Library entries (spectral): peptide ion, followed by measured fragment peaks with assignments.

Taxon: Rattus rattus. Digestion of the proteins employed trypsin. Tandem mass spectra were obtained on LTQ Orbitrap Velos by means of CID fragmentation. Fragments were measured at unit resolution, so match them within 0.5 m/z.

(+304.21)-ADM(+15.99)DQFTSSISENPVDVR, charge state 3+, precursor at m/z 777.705
#1 (240.46, 3)
#2 (262.18, 3)
#3 (266.27, 8)
#4 (268.25, 5)
#5 (270.25, 15)
#6 (271.29, 4)
#7 (272.31, 5)
#8 (274.25, 100) y2
#9 (275.40, 7)
#10 (288.36, 3)
#11 (376.38, 4) b1
#12 (389.38, 3) y3
#13 (420.27, 17)
#14 (525.60, 3)
#15 (534.14, 4)
#16 (541.37, 5)
#17 (556.39, 4)
#18 (573.48, 5)
#19 (577.63, 3)
#20 (585.44, 34) y5
#21 (586.45, 3) y5 13C
#22 (587.32, 6)
#23 (590.94, 5)
#24 (599.63, 3)
#25 (607.46, 3)
#26 (624.37, 3)
#27 (628.43, 4)
#28 (635.70, 3)
#29 (654.37, 3)
#30 (662.50, 22)
#31 (663.67, 3)
#32 (699.49, 28) y6
#33 (700.56, 12) y6 13C
#34 (701.50, 3)
#35 (719.46, 3)
#36 (739.00, 5)
#37 (749.63, 5)
#38 (806.24, 3)
#39 (810.63, 4) y7-H2O
#40 (823.61, 3)
#41 (828.60, 19) y7
#42 (829.54, 17)
#43 (881.69, 6)
#44 (898.49, 4)
#45 (915.59, 48) y8
#46 (916.57, 18) y8 13C
#47 (917.65, 8)
#48 (923.78, 3)
#49 (978.63, 3) y17++
#50 (1028.64, 7)
#51 (1029.80, 8) b16++
#52 (1097.89, 6)
#53 (1116.69, 4)
#54 (1128.65, 3)
#55 (1129.65, 6) b7
#56 (1166.74, 3)
#57 (1216.62, 3) b8
#58 (1285.67, 7)
#59 (1303.81, 5)
#60 (1336.47, 4)
#61 (1417.94, 5)
#62 (1439.87, 3)
#63 (1443.70, 3)
#64 (1520.96, 3)
Confidence in the match: high, 99%

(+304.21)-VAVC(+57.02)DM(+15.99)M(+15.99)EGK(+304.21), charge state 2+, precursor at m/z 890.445
#1 (305.37, 2)
#2 (376.34, 2)
#3 (404.31, 10) b1
#4 (451.36, 2) y1
#5 (475.35, 6) b2
#6 (508.33, 3) y2
#7 (573.15, 2)
#8 (574.43, 5) b3
#9 (637.59, 2)
#10 (663.52, 2)
#11 (740.10, 1)
#12 (783.63, 2)
#13 (788.07, 2)
#14 (803.53, 2)
#15 (810.27, 2)
#16 (815.32, 3)
#17 (826.47, 20)
#18 (827.10, 14)
#19 (828.99, 2)
#20 (835.69, 2)
#21 (849.58, 20) b5
#22 (850.52, 6) b5 13C
#23 (855.07, 2)
#24 (858.64, 100)
#25 (859.62, 3)
#26 (901.85, 2)
#27 (931.58, 4) y5
#28 (996.64, 2)
#29 (1046.53, 2)
#30 (1115.03, 2)
#31 (1126.83, 1)
#32 (1142.56, 2)
#33 (1143.69, 4) b7
#34 (1206.52, 4) y7
#35 (1207.62, 4)
#36 (1225.77, 2)
#37 (1230.89, 2)
#38 (1248.83, 2)
#39 (1271.94, 1)
#40 (1282.66, 2)
#41 (1306.78, 1)
#42 (1312.64, 4) b9-NH3
#43 (1313.57, 2) b9-NH3 13C
#44 (1330.78, 2)
#45 (1347.82, 2)
#46 (1348.73, 3)
#47 (1376.72, 7) y9
#48 (1377.55, 4) y9 13C
#49 (1393.72, 3)
#50 (1394.81, 2)
#51 (1411.68, 10)
#52 (1412.80, 4)
#53 (1433.85, 2)
#54 (1475.76, 7)
#55 (1476.75, 6)
#56 (1493.95, 2)
#57 (1496.69, 2)
#58 (1497.63, 3)
#59 (1498.68, 2)
#60 (1557.71, 3)
#61 (1559.80, 2)
#62 (1561.76, 3)
#63 (1562.76, 3)
#64 (1572.99, 2)
Confidence in the match: high, 99%

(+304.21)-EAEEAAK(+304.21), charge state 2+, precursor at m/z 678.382
#1 (201.10, 16)
#2 (219.19, 12)
#3 (317.19, 14)
#4 (329.22, 10)
#5 (373.27, 16)
#6 (375.35, 13)
#7 (434.31, 47) b1
#8 (451.36, 33) y1
#9 (490.30, 13)
#10 (491.41, 10)
#11 (504.33, 14) y2-H2O
#12 (505.30, 25) b2
#13 (520.40, 13)
#14 (522.34, 17) y2
#15 (546.28, 10)
#16 (548.49, 10)
#17 (562.37, 10)
#18 (592.30, 10)
#19 (593.46, 26) y3
#20 (605.43, 13)
#21 (606.36, 11)
#22 (618.45, 15)
#23 (619.52, 12)
#24 (620.58, 31)
#25 (621.50, 14)
#26 (624.17, 25)
#27 (625.45, 13)
#28 (632.56, 10)
#29 (633.52, 20)
#30 (634.40, 38) b3
#31 (635.40, 17) b3 13C
#32 (637.41, 13)
#33 (641.57, 25)
#34 (642.59, 49)
#35 (643.59, 13)
#36 (645.55, 28)
#37 (646.58, 22)
#38 (647.49, 16)
#39 (648.52, 11)
#40 (650.68, 18)
#41 (722.50, 17) y4
#42 (763.47, 32) b4
#43 (764.53, 15) b4 13C
#44 (833.52, 11) y5-H2O
#45 (834.51, 25) b5
#46 (835.50, 11) b5 13C
#47 (851.51, 25) y5
#48 (852.58, 11) y5 13C
#49 (887.55, 10) b6-H2O
#50 (905.55, 26) b6
#51 (906.60, 12) b6 13C
#52 (922.57, 55) y6
#53 (923.57, 16) y6 13C
#54 (1033.60, 21)
#55 (1034.64, 10)
#56 (1050.63, 15)
#57 (1051.61, 100)
#58 (1052.60, 44)
#59 (1135.61, 17)
#60 (1136.56, 13)
#61 (1137.56, 26)
#62 (1138.55, 16)
#63 (1209.62, 11)
#64 (1211.64, 11)
Confidence in the match: high, 99%

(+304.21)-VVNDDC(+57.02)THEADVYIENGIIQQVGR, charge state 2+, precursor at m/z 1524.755
#1 (503.37, 6) b2
#2 (700.49, 8) y6
#3 (732.50, 27) b4
#4 (733.52, 11) b4 13C
#5 (847.52, 30) b5
#6 (848.50, 10) b5 13C
#7 (870.57, 16) y8
#8 (871.63, 7) y8 13C
#9 (967.64, 6) y9-NH3
#10 (984.62, 26) y9
#11 (985.60, 20) y9 13C
#12 (1007.55, 8) b6
#13 (1096.62, 8) y10-NH3
#14 (1108.55, 6) b7
#15 (1113.64, 28) y10
#16 (1114.63, 16) y10 13C
#17 (1217.57, 6) a8
#18 (1226.65, 32) y11
#19 (1227.66, 18)
#20 (1228.62, 8)
#21 (1245.59, 9) b8
#22 (1246.55, 6) b8 13C
#23 (1323.36, 6) y23++
#24 (1373.67, 6)
#25 (1374.62, 23) b9
#26 (1375.60, 11) b9 13C
#27 (1376.58, 8)
#28 (1389.69, 39) y12
#29 (1390.73, 41) y12 13C
#30 (1391.78, 15)
#31 (1445.65, 10) b10
#32 (1446.58, 9) b10 13C
#33 (1471.74, 10) y13-NH3
#34 (1472.74, 6) y13-NH3 13C
#35 (1488.78, 71) y13
#36 (1489.79, 100)
#37 (1490.82, 33)
#38 (1543.64, 9) b11-NH3
#39 (1560.62, 42) b11
#40 (1561.59, 43) b11 13C
#41 (1562.58, 13)
#42 (1603.79, 23) y14
#43 (1604.81, 20) y14 13C
#44 (1605.80, 8)
#45 (1657.84, 6) y15-NH3
#46 (1658.76, 6) y15-NH3 13C
#47 (1659.67, 23) b12
#48 (1660.66, 16) b12 13C
#49 (1661.64, 9)
#50 (1674.79, 32) y15
#51 (1675.78, 45)
#52 (1676.80, 21)
#53 (1786.95, 10) y16-NH3
#54 (1787.86, 6) y16-NH3 13C
#55 (1803.95, 21) y16
#56 (1804.92, 25) y16 13C
#57 (1805.90, 11)
#58 (1822.83, 13) b13
#59 (1823.82, 15) b13 13C
#60 (1935.84, 12) b14
#61 (1936.86, 12) b14 13C
#62 (1940.79, 10) y17
#63 (1941.68, 12) y17 13C
#64 (1942.60, 10)
Confidence in the match: high, 99%